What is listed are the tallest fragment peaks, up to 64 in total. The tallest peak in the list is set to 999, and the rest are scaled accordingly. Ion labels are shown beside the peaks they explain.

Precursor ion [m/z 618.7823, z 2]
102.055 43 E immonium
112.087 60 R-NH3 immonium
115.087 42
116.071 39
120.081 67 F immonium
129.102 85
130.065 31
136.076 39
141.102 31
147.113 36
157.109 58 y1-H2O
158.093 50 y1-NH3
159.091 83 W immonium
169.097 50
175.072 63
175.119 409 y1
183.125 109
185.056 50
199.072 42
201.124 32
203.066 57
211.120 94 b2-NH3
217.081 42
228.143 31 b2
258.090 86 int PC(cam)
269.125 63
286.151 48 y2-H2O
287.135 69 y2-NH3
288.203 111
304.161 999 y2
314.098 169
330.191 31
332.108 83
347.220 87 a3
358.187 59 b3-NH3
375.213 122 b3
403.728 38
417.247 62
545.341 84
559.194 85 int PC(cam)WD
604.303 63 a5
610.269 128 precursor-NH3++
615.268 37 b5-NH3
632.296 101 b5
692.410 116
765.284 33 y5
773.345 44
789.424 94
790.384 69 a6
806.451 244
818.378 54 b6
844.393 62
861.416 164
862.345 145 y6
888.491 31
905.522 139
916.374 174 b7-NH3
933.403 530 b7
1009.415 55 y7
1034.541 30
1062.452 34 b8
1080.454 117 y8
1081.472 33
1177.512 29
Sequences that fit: {"RAFPC(cam)WDER": "near certain"}
Modified residues: carbamidomethylation on C5
Molecular formula: C54H77N17O15S
Theoretical neutral mass: 1235.5506 Da
Explained intensity: 63%
Observed mass: 1235.550 Da
Likely interfering peptide: DSEVNFKELR [z=2] - b2 203.066; y2 288.203; b3 332.108; y3 417.247; y4 545.341; y5 692.410; y6 806.451; y7 905.522

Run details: Sample details: run type: standard. MS2 fragmentation method: HCD. No biological sample was used; the peptides were synthesised.